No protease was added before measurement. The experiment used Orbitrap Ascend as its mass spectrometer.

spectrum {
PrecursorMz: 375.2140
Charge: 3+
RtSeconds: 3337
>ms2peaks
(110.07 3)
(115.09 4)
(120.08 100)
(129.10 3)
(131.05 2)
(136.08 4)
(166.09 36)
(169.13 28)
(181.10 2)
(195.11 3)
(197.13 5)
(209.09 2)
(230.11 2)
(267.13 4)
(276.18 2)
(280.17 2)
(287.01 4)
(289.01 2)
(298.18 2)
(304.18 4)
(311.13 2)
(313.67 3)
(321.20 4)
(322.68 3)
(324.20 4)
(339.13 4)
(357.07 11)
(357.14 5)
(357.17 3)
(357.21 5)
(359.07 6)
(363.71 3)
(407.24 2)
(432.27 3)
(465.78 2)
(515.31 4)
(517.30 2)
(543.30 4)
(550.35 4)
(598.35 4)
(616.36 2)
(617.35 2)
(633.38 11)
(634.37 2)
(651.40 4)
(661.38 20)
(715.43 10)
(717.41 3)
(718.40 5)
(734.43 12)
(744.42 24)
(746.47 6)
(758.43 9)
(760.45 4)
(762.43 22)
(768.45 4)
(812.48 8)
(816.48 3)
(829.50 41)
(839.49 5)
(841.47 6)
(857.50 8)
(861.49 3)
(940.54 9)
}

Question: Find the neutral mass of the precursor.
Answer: 1122.620 Da, which is the difference m/z − 1.00728 multiplied by 3.

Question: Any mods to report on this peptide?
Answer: No, there is none to report.

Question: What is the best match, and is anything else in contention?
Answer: RFKTQPVTF
Confidence in the match: 99%

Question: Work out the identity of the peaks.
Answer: imm. F 120.08; y1 166.09; int(PV-CO) 169.13; int(PV) 197.13; int(TQ) 230.11; y2 267.13; a2 276.18; int(PVT-H2O) 280.17; int(PVT) 298.18; b2 304.18; b5-NH3(2+) 322.68; b3 432.27; b4-H2O 515.31; a5 633.38; b5 661.38; b6 758.43; a7 829.50; b7-H2O 839.49; b7 857.50; b8-H2O 940.54

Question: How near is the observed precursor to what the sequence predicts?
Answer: Theoretical m/z 375.2135; mass error +1.4 ppm.

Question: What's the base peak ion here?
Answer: m/z 120.08 corresponds to imm. F, i.e. the immonium ion of phenylalanine.

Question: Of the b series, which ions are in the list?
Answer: b2, b3, b5, b6 and b7.

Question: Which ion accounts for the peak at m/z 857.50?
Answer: m/z 857.50 = b7; the first 7 residues (RFKTQPV), charge 1+.